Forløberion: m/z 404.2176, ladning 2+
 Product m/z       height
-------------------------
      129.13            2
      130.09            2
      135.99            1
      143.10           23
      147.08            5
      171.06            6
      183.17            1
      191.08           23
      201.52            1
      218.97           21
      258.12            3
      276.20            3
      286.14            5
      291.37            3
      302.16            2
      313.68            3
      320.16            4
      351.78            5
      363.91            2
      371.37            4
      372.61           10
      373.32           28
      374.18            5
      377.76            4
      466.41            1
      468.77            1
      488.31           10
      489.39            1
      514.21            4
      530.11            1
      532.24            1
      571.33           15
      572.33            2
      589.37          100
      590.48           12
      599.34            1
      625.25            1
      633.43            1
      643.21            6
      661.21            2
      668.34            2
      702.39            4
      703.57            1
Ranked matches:
#1 SMTVLEK, 0.90
PTMs: none
Elemental formula: C34H62N8O12S
Theoretical neutral mass: 806.4208 Da
Mass error: -0.2 ppm
Matched intensity: 63%
Bonds covered: 4 of 6
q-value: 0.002
Interpreted peaks: 130.09 -> y1-NH3+, 147.08 -> y1+, 191.08 -> a2+, 218.97 -> b2+, 258.12 -> y2-H2O+, 276.20 -> y2+, 302.16 -> b3-H2O+, 320.16 -> b3+, 488.31 -> y4+, 489.39 -> y4+ M+1, 514.21 -> b5-H2O+, 532.24 -> b5+, 571.33 -> y5-H2O+, 589.37 -> y5+, 590.48 -> y5+ M+1, 702.39 -> y6-H2O+, 703.57 -> y6-H2O+ M+1

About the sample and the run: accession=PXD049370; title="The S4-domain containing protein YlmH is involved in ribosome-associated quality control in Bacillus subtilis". Sample source (organism): Bacillus subtilis subsp. subtilis str. 168. Peptides were generated by digestion with trypsin. Instrument = Q Exactive Plus. MS2 resolution: low (0.5 m/z tolerance).